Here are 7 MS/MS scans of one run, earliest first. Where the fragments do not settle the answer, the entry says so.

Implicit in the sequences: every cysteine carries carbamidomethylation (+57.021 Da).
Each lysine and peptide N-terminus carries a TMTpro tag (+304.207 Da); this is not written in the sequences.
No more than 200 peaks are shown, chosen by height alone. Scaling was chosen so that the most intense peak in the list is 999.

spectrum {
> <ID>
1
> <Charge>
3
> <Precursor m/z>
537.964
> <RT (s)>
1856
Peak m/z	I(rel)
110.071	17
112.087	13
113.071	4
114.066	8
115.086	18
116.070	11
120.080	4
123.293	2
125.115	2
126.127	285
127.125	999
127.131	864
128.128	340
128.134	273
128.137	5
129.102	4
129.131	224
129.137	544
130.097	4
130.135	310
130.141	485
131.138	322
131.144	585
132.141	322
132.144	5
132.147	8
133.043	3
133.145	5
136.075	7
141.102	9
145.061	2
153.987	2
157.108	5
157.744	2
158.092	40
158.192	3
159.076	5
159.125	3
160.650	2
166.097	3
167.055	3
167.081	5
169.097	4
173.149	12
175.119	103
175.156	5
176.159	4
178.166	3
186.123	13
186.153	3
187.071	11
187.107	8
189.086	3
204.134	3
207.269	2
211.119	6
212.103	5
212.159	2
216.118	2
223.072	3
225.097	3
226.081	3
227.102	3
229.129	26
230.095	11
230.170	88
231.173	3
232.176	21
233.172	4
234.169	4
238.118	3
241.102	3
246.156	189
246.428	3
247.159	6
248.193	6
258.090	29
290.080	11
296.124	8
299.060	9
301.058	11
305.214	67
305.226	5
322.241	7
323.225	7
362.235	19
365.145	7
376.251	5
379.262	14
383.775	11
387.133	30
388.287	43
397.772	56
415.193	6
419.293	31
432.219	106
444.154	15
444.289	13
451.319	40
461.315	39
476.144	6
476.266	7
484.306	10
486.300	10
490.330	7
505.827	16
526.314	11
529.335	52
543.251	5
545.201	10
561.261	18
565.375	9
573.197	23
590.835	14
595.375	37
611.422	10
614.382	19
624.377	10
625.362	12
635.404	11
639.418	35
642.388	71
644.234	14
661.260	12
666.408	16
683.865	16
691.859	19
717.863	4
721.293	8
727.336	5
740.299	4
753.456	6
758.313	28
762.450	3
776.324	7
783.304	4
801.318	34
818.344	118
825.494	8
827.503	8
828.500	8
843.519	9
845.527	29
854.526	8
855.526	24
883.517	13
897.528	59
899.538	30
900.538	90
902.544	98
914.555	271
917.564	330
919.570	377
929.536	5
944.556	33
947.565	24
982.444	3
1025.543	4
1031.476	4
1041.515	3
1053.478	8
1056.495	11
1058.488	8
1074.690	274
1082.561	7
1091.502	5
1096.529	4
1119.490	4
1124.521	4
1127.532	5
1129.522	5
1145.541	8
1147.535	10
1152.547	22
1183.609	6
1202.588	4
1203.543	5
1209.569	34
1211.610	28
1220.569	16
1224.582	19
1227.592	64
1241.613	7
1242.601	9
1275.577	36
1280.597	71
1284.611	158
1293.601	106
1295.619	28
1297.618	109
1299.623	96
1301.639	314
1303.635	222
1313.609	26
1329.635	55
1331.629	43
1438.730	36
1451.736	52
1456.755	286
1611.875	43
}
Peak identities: 112.09 [imm(R-NH3)], 126.13 [reporter], 127.13 [reporter], 127.13 [reporter], 128.13 [reporter], 128.13 [reporter], 128.14 [reporter], 129.13 [reporter], 129.14 [reporter], 130.14 [reporter], 130.14 [reporter], 131.14 [reporter], 131.14 [reporter], 132.14 [reporter], 132.14 [reporter], 132.15 [reporter], 133.04 [imm(C(cam))], 133.15 [reporter], 157.11 [y1-H2O+], 158.09 [y1-NH3+], 175.12 [y1+], 229.13 [y2-NH3+], 241.10 [y6+++], 246.16 [y2+], 247.16 [y2+ isotope], 305.21 [cleaved tag], 362.24 [b1+], 397.77 [b2++], 415.19 [y4-NH3+], 432.22 [y4+], 526.31 [b4++], 543.25 [y5-H2O+], 561.26 [y5+], 590.84 [b5++], 683.87 [b7++], 721.29 [y6+], 801.32 [y7-NH3+], 818.34 [y7+], 1611.88 [precursor+]
Top candidate: GKPCEGEAR (fairly high)
Theoretical neutral mass: 1610.8696 Da
Explained intensity: 57%
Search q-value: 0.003
Source protein: Thrombospondin-1 (Thbs1, P35441)
Position in protein: 471-479
Order not shown by the fragments: G6-E7

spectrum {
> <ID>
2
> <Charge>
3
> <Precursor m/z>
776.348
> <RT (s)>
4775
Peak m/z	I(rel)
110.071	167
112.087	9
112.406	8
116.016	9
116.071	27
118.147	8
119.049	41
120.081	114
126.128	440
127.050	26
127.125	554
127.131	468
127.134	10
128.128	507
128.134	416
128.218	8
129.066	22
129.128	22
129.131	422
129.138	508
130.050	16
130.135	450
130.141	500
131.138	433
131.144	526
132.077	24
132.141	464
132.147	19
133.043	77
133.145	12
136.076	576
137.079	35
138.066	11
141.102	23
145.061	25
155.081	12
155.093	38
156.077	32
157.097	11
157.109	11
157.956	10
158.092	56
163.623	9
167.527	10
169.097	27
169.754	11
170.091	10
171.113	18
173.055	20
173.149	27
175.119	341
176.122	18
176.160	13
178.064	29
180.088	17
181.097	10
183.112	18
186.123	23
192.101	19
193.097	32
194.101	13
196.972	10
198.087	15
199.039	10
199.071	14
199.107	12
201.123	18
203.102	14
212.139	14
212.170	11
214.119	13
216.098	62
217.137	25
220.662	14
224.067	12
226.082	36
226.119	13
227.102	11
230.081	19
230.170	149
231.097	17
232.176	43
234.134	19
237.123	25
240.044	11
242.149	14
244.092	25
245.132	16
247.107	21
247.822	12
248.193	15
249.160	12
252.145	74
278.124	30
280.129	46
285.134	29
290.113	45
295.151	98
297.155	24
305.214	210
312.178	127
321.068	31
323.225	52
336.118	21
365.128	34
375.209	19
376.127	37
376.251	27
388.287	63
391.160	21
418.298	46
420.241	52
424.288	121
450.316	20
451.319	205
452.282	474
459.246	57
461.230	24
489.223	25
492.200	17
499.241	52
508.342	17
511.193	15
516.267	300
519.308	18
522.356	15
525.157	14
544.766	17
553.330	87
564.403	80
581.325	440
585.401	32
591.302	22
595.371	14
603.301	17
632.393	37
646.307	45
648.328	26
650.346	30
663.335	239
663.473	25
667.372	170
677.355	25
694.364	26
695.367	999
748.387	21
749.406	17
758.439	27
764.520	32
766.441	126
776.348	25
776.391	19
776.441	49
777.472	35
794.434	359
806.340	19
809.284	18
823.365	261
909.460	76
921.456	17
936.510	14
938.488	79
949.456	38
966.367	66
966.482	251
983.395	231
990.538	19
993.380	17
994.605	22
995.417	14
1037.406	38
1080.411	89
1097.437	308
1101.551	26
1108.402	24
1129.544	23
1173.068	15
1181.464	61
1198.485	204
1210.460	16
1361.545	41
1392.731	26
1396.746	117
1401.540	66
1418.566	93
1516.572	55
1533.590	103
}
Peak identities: 110.07 [imm(H)], 112.09 [imm(R-NH3)], 120.08 [imm(F)], 126.13 [reporter], 127.13 [reporter], 127.13 [reporter], 127.13 [reporter], 128.13 [reporter], 128.13 [reporter], 129.13 [reporter], 129.13 [reporter], 129.14 [reporter], 130.14 [reporter], 130.14 [reporter], 131.14 [reporter], 131.14 [reporter], 132.14 [reporter], 132.15 [reporter], 133.04 [imm(C(cam))], 133.15 [reporter], 136.08 [imm(Y)], 137.08 [imm(Y) isotope], 145.06 [internal N(+0.98)G-CO], 157.11 [y1-H2O+], 158.09 [y1-NH3+], 173.06 [internal N(+0.98)G], 175.12 [y1+], 176.12 [y1+ isotope], 186.12 [internal NV-CO], 198.09 [internal TN-H2O], 214.12 [internal NV], 216.10 [internal TN], 226.08 [internal EN-H2O], 244.09 [internal EN], 285.13 [internal FH], 295.15 [y2-NH3+], 305.21 [cleaved tag], 312.18 [y2+], 321.07 [internal CC], 336.12 [internal N(+0.98)GY], 365.13 [internal CFG], 376.13 [internal TNC], 424.29 [a1+], 452.28 [b1+], 459.25 [y3+], 489.22 [internal FGFH], 492.20 [y7++], 499.24 [y4-NH3+], 516.27 [y4+], 525.16 [internal CCFG], 553.33 [a2+], 581.33 [b2+], 646.31 [y5-NH3+], 663.34 [y5+], 667.37 [a3+], 677.36 [b3-H2O+], 695.37 [b3+], 766.44 [a4+], 776.35 [precursor+++], 794.43 [b4+], 806.34 [y6-NH3+], 823.37 [y6+], 909.46 [b5+], 938.49 [a6+], 949.46 [b6-NH3+], 966.37 [y7-NH3+], 966.48 [b6+], 983.40 [y7+], 1080.41 [y8-NH3+], 1097.44 [y8+], 1101.55 [a7+], 1129.54 [b7+], 1181.46 [y9-NH3+], 1198.49 [y9+], 1361.55 [y10+], 1401.54 [y11-NH3+], 1418.57 [y11+], 1516.57 [y12-NH3+], 1533.59 [y12+]
Top candidate: FENVN(+0.98)GYTNCCFGFHR (high)
Theoretical neutral mass: 2326.0220 Da
Explained intensity: 83%
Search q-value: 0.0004
Source protein: Asparagine synthetase [glutamine-hydrolyzing] (Asns, Q61024)
Position in protein: 34-49
Order not shown by the fragments: none

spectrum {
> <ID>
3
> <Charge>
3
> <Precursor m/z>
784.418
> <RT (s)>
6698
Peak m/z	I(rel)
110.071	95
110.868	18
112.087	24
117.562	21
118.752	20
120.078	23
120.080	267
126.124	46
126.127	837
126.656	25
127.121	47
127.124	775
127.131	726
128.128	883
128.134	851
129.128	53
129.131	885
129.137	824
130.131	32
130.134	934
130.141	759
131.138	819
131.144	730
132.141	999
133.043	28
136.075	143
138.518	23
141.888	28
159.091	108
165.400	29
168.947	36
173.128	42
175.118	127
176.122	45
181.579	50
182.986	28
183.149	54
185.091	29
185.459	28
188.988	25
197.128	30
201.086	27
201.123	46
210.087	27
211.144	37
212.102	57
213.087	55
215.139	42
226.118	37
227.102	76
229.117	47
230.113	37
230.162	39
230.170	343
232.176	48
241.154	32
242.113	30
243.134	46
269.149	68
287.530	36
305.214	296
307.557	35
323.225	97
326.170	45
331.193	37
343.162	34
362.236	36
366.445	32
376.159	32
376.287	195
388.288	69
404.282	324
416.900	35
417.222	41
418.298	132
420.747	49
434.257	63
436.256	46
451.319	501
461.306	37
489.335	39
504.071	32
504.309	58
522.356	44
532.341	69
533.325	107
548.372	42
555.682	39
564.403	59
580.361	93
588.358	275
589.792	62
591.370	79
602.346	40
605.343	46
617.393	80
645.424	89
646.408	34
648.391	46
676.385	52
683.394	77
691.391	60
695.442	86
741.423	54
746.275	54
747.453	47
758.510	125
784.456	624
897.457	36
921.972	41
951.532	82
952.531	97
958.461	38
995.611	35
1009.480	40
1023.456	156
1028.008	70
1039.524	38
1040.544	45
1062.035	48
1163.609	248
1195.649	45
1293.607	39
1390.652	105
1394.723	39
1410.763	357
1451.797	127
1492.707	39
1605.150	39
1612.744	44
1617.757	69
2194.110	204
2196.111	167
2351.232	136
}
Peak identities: 120.08 [imm(F)], 126.12 [reporter], 126.13 [reporter], 127.12 [reporter], 127.12 [reporter], 127.13 [reporter], 128.13 [reporter], 128.13 [reporter], 129.13 [reporter], 129.13 [reporter], 129.14 [reporter], 130.13 [reporter], 130.13 [reporter], 130.14 [reporter], 131.14 [reporter], 131.14 [reporter], 132.14 [reporter], 159.09 [imm(W)], 305.21 [cleaved tag], 376.29 [a1+], 404.28 [b1+], 451.32 [y1+], 533.33 [b2+], 580.36 [y2+], 646.41 [b3+], 747.45 [b4+], 1195.65 [b8+], 1293.61 [y7+], 1390.65 [y8+], 2351.23 [precursor+]
Top candidate: VELTITPDFQWDEK, carrying a sodium ion in place of a proton (+21.982 Da) at an undetermined site (fairly high)
Source protein: U5 small nuclear ribonucleoprotein 200 kDa helicase (Snrnp200, Q6P4T2)
Position in protein: 1200-1213

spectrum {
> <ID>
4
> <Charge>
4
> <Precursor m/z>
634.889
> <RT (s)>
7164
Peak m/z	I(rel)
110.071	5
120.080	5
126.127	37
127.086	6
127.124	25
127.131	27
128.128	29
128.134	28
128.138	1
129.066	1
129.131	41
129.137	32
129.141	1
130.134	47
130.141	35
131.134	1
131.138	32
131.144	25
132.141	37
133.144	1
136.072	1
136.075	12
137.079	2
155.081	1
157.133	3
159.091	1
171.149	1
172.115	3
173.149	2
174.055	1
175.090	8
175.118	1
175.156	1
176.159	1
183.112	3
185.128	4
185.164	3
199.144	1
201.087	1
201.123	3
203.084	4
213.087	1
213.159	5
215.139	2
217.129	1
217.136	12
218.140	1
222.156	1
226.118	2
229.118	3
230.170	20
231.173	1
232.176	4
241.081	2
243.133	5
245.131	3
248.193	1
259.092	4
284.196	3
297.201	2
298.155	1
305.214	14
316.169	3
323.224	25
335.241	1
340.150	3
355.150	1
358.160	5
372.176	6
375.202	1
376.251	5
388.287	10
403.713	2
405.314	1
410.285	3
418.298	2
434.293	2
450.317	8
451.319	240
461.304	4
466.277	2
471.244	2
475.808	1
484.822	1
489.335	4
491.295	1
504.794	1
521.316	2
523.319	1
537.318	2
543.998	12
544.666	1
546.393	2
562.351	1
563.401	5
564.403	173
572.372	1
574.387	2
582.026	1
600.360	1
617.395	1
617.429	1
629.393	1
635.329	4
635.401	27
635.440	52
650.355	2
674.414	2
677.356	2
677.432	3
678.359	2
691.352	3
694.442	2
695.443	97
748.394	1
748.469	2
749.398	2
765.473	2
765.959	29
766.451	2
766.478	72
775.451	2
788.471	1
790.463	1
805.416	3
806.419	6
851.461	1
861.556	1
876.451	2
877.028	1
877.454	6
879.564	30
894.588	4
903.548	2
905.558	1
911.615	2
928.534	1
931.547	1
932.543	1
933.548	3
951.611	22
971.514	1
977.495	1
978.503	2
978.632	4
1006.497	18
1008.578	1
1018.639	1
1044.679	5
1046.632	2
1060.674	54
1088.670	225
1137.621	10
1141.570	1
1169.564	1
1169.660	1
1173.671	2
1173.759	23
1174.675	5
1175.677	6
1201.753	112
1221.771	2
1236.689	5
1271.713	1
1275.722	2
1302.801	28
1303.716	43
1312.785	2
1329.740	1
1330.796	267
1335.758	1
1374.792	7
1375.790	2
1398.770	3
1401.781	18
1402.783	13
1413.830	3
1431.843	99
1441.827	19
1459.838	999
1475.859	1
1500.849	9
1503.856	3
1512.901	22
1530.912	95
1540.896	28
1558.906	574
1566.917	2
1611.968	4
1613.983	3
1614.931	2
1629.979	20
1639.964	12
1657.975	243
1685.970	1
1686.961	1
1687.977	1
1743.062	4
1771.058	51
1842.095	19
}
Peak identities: none
Top candidate: unknown

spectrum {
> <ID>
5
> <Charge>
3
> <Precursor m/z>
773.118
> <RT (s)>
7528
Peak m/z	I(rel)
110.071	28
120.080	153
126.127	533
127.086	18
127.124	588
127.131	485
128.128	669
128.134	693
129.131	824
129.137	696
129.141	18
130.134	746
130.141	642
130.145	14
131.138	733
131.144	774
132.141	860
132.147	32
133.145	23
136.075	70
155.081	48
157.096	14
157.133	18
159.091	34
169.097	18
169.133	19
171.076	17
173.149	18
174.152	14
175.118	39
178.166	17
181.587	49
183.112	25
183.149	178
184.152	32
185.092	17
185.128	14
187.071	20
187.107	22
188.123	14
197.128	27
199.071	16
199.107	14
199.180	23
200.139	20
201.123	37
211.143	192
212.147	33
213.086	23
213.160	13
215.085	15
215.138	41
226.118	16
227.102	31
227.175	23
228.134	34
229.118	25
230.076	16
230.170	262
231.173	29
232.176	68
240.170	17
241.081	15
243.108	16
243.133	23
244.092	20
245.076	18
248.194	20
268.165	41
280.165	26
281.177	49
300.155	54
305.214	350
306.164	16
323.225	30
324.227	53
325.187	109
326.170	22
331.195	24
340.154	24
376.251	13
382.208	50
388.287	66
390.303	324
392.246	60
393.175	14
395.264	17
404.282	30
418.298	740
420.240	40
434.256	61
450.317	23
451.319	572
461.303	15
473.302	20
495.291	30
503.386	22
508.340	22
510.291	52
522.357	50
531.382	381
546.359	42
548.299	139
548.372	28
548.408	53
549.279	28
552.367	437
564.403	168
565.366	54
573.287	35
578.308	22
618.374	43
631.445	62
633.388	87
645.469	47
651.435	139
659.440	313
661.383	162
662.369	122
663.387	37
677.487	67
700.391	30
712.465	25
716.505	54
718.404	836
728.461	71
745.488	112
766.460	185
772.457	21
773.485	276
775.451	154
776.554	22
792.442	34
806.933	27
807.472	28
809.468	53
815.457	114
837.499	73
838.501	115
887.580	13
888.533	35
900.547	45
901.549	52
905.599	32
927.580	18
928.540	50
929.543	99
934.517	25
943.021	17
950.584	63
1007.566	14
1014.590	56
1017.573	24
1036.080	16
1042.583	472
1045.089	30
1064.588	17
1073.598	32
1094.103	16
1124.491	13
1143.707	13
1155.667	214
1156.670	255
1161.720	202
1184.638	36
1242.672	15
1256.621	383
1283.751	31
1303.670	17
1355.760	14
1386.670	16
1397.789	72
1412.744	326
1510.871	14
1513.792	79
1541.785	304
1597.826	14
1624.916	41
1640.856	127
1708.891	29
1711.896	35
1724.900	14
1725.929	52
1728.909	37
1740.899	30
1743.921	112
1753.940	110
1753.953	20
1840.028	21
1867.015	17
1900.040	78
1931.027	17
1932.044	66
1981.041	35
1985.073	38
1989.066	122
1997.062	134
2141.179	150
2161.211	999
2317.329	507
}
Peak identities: 120.08 [imm(F)], 126.13 [reporter], 127.12 [reporter], 127.13 [reporter], 128.13 [reporter], 128.13 [reporter], 129.13 [reporter], 129.14 [reporter], 129.14 [reporter], 130.13 [reporter], 130.14 [reporter], 130.15 [reporter], 131.14 [reporter], 131.14 [reporter], 132.14 [reporter], 132.15 [reporter], 133.15 [reporter], 243.11 [internal NGA], 305.21 [cleaved tag], 390.30 [a1+], 418.30 [b1+], 451.32 [y1+], 564.40 [y2+], 565.37 [b2+], 677.49 [y3+], 776.55 [y4+], 807.47 [b4+], 887.58 [y5-H2O+], 905.60 [y5+], 1017.57 [b6-NH3+], 1073.60 [b7-H2O+], 1283.75 [y9+], 1397.79 [y10+], 1412.74 [b10+], 1510.87 [y11+], 1513.79 [a11+], 1541.79 [b11+], 1624.92 [y12+], 1640.86 [b12+], 1753.94 [b13+], 1867.02 [b14+], 1900.04 [y14+], 2317.33 [precursor+]
Top candidate: IFQNLNGALDEVILK with a sodium ion in place of a proton (+21.982 Da); the site is not settled (fairly high)
Source protein: Multifunctional procollagen lysine hydroxylase and glycosyltransferase LH3 (Plod3, Q9R0E1)
Position in protein: 221-235

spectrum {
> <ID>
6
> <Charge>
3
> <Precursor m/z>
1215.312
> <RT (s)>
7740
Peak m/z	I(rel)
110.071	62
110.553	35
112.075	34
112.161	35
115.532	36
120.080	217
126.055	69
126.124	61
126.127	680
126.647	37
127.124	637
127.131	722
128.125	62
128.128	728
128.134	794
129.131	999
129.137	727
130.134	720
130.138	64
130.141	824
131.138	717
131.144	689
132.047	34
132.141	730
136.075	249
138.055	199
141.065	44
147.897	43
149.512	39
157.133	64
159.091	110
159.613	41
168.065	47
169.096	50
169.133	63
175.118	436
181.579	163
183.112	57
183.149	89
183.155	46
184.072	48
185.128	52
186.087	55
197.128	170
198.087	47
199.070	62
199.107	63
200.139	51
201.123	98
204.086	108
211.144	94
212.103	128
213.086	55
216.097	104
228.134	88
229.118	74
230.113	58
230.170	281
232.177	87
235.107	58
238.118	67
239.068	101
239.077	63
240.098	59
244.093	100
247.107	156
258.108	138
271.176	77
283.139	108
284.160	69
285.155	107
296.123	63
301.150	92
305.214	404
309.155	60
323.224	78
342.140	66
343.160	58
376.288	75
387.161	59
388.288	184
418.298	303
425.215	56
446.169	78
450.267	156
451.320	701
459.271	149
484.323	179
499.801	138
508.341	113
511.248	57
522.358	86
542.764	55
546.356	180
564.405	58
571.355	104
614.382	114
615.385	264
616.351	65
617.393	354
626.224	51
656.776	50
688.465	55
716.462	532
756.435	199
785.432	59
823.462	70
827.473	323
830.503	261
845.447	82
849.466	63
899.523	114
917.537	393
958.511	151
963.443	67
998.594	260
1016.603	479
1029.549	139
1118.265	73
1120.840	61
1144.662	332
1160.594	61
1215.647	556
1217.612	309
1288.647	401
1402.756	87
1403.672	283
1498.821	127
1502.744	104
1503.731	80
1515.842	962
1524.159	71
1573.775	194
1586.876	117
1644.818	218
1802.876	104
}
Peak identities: 126.12 [reporter], 126.13 [reporter], 127.12 [reporter], 127.13 [reporter], 128.13 [reporter], 128.13 [reporter], 128.13 [reporter], 129.13 [reporter], 129.14 [reporter], 130.13 [reporter], 130.14 [reporter], 130.14 [reporter], 131.14 [reporter], 131.14 [reporter], 132.14 [reporter], 157.13 [internal LA-CO], 169.13 [internal PV-CO], 175.12 [y1+], 185.13 [internal LA], 186.09 [internal GQ], 197.13 [internal PV], 198.09 [internal QS-H2O], 200.14 [internal VQ-CO], 212.10 [internal AAS-H2O], 216.10 [internal QS], 228.13 [internal VQ], 230.11 [internal AAS], 244.09 [internal DAG], 271.18 [y2-NH3+], 283.14 [internal VNS-H2O], 284.16 [internal SPV], 285.16 [internal AVN], 301.15 [internal VNS], 305.21 [cleaved tag], 343.16 [internal VDAG], 387.16 [internal QSGN], 418.30 [b1+], 484.32 [y4+], 546.36 [b2+], 571.36 [y5+], 617.39 [b3+], 688.47 [a4+], 716.46 [b4+], 756.44 [y7+], 827.47 [y8+], 830.50 [b5+], 899.52 [b6-H2O+], 917.54 [b6+], 958.51 [y9+], 998.59 [b7-H2O+], 1016.60 [b7+], 1029.55 [y10+], 1144.66 [b8+], 1160.59 [y11+], 1217.61 [y12+], 1288.65 [y13+], 1402.76 [b11+], 1403.67 [y14+], 1498.82 [b12-NH3+], 1502.74 [y15+], 1515.84 [b12+], 1573.78 [y16+], 1586.88 [b13+], 1644.82 [y17+], 1802.88 [y19+]
Top candidate: LQAVNSVQSGNLALAASAAAVDAGMAMAGQSPVLR (high)
Theoretical neutral mass: 3642.9146 Da
Explained intensity: 72%
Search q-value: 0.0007
Source protein: Polypyrimidine tract-binding protein 1 (Ptbp1, P17225)
Position in protein: 150-184
Order not shown by the fragments: S9-N11, L14-A16, S17-A18, G29-Q30, P32-L34

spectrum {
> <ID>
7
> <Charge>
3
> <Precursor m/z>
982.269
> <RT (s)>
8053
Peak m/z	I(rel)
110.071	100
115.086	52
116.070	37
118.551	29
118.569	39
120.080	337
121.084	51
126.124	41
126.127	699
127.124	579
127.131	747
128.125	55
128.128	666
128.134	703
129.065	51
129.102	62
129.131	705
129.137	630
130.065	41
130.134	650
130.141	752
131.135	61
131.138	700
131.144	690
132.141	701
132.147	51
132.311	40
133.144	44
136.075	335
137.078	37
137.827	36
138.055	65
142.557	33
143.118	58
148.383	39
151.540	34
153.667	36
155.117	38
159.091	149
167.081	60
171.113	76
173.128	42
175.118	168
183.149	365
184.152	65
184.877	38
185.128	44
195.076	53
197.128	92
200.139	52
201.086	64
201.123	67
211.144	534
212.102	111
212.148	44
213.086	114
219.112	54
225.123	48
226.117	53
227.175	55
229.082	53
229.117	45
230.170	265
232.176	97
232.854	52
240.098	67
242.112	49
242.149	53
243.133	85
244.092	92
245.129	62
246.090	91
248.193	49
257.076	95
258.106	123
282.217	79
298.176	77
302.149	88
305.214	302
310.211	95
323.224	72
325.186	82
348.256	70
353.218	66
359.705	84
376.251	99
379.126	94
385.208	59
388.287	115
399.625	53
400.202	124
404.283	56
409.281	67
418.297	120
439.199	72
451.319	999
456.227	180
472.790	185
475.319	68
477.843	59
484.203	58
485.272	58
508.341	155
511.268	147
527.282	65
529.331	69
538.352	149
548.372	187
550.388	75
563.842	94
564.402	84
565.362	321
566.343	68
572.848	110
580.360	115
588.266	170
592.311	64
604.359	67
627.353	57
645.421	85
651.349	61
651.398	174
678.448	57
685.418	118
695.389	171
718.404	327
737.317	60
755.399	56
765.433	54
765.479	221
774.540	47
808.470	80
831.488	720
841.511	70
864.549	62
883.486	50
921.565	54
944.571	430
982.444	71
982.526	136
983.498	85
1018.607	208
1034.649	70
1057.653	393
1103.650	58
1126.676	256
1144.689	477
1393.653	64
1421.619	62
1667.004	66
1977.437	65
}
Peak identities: 126.12 [reporter], 126.13 [reporter], 127.12 [reporter], 127.13 [reporter], 128.13 [reporter], 128.13 [reporter], 128.13 [reporter], 129.13 [reporter], 129.14 [reporter], 130.13 [reporter], 130.14 [reporter], 131.14 [reporter], 131.14 [reporter], 131.14 [reporter], 132.14 [reporter], 132.15 [reporter], 133.14 [reporter], 298.18 [internal LSP], 305.21 [cleaved tag], 310.21 [internal PLV], 348.26 [a1+], 376.25 [b1+], 409.28 [internal PLVV], 451.32 [y1+], 475.32 [b2+], 508.34 [y2+], 565.36 [y3+], 604.36 [b3+], 678.45 [y4+], 718.40 [b4+], 765.48 [y5+], 831.49 [b5+], 864.55 [y6+], 944.57 [b6+], 1034.65 [y8+], 1057.65 [b7+], 1126.68 [b8-H2O+], 1144.69 [b8+]
Top candidate: AVENILLSPLVVASSLGLVSLGGK (high)
Theoretical neutral mass: 2943.7869 Da
Explained intensity: 57%
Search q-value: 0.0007
Source protein: Serpin H1 (Serpinh1, P19324)
Position in protein: 62-85
Order not shown by the fragments: P9-L16, G17-L18

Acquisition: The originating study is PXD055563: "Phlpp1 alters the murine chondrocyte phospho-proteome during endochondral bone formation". The sample derives from Mus musculus. Sample conditions: material: chondrocytes; extract: total protein (unenriched); fraction: 03. Enzyme used for proteolysis: trypsin. Source instrument: Orbitrap Fusion Lumos.